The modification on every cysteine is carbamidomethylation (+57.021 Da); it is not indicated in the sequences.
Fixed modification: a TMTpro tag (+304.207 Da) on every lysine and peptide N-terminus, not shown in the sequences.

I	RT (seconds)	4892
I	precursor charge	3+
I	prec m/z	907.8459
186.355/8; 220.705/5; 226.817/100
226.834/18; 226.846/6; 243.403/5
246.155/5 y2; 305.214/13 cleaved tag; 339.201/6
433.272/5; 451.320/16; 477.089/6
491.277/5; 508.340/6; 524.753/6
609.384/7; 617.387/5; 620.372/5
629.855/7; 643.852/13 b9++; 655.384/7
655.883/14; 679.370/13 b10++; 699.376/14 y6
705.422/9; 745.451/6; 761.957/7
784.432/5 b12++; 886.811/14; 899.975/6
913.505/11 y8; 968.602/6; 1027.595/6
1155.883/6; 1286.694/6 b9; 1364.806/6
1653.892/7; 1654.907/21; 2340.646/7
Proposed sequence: LRDVAPNSEAPLQITLPQLDAR
Confidence: probable, 90%
Modified residues: only the fixed ones
Elemental formula: C113[13C]7H202N32[15N]2O37
Calculated monoisotopic mass: 2720.5146 Da
Precursor error: +0.5 ppm
Intensity explained: 19%
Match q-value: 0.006
Measured neutral mass: 2720.516 Da
Order not fixed by the main ion series: L1-E9, P11-L12, Q13-I14, T15-L16, P17-D20, A21-R22

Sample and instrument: Peptides were generated by digestion with trypsin. The spectra were recorded on Orbitrap Fusion Lumos.